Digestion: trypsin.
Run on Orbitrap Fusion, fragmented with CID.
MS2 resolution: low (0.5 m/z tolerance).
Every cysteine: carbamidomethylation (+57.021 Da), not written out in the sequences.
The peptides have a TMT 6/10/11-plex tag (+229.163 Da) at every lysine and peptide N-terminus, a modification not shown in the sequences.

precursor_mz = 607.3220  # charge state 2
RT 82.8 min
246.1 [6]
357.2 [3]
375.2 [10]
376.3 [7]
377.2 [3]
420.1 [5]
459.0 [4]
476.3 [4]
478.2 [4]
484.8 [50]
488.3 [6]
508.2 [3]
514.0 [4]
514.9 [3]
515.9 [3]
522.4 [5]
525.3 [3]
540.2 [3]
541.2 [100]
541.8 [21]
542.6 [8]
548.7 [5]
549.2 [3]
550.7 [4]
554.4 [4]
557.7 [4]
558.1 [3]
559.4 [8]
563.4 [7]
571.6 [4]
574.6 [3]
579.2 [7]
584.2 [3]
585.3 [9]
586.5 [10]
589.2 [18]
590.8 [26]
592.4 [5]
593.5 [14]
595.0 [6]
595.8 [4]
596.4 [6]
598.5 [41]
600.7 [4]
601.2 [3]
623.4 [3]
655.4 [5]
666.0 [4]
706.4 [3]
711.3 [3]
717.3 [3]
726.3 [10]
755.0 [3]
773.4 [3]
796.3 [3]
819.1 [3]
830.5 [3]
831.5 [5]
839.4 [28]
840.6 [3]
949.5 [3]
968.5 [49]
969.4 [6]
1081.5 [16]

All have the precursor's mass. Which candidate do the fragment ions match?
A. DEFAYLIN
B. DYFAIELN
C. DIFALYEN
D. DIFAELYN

DYFAIELN (B). Match counts for b and y ions: 5 for A, 11 for B, 1 for C and 1 for D.

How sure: very strong
Peak assignments:
| m/z | ion |
|---|---|
| 246.1 | y2 +LN |
| 375.2 | y3 +E |
| 488.3 | y4 +I |
| 559.4 | y5 +A |
| 706.4 | y6 +F |
| 508.2 | b2 +DY |
| 655.4 | b3 +F |
| 726.3 | b4 +A |
| 839.4 | b5 +I |
| 968.5 | b6 +E |
| 1081.5 | b7 +L |
| 357.2 | y3-H2O |
| 598.5 | precursor-H2O++ |
| 840.6 | b5 iso1 |
| 969.4 | b6 iso1 |